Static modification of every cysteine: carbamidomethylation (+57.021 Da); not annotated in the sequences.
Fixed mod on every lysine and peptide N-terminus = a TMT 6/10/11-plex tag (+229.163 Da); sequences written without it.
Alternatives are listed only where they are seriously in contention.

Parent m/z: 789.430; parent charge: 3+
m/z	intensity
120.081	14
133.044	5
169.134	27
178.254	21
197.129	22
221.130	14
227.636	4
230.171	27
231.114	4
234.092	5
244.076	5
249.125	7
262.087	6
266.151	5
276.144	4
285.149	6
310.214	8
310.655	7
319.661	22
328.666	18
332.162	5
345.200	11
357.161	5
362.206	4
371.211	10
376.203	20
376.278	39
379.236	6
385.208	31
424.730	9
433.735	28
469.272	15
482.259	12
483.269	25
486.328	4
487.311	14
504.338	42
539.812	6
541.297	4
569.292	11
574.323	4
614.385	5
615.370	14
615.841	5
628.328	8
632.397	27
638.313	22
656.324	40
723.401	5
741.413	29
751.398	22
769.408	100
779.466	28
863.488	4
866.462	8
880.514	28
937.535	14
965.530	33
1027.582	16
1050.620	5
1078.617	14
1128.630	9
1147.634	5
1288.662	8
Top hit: DHSSLPVICTFTFQQK, probability 0.99
Monoisotopic mass: 2365.2506 Da
Bond coverage: 15 of 15
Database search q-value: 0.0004
Source protein: Homocysteine S-methyltransferase (Dhaf_0839, B8FX16)
Measured neutral mass: 2365.268 Da
Stretches of unproven order: none
Ions assigned:
immonium F: 120.08
immonium C(cam): 133.04
int(PV-CO): 169.13
int(PV): 197.13
int(TF-CO): 221.13
intact tag: 230.17
int(TF-H2O): 231.11
int(CT-CO): 234.09
int(CT-H2O): 244.08
int(TF): 249.13
int(CT): 262.09
b3-H2O 2+: 276.14
b3 2+: 285.15
int(LPV): 310.21
b4-H2O 2+: 319.66
b4 2+: 328.67
b1: 345.20
b5-H2O 2+: 376.20
y1: 376.28
b5 2+: 385.21
b6-H2O 2+: 424.73
b6 2+: 433.74
b2: 482.26
b7 2+: 483.27
y2-H2O: 486.33
y2-NH3: 487.31
y2: 504.34
b8 2+: 539.81
a3: 541.30
b3: 569.29
y3-H2O: 614.39
y3-NH3: 615.37
a4: 628.33
y3: 632.40
b4-H2O: 638.31
b4: 656.32
a5: 741.41
b5-H2O: 751.40
b5: 769.41
y4: 779.47
y5-NH3: 863.49
b6: 866.46
y5: 880.51
a7: 937.54
b7: 965.53
y6: 1027.58
a8: 1050.62
b8: 1078.62
y7: 1128.63
y8: 1288.66

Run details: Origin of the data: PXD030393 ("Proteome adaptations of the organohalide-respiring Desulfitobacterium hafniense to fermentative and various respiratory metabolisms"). The sample was prepared from Desulfitobacterium hafniense DCB-2. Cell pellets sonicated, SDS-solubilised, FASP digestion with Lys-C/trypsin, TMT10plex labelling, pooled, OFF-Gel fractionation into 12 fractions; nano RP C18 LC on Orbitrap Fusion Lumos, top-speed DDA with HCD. Recorded for this sample: strain: DCB-2; material: cells; extract: OFF-Gel peptide fraction; fraction: 09. The digest was prepared with trypsin. MS/MS on Orbitrap Fusion Lumos, fragmentation by HCD.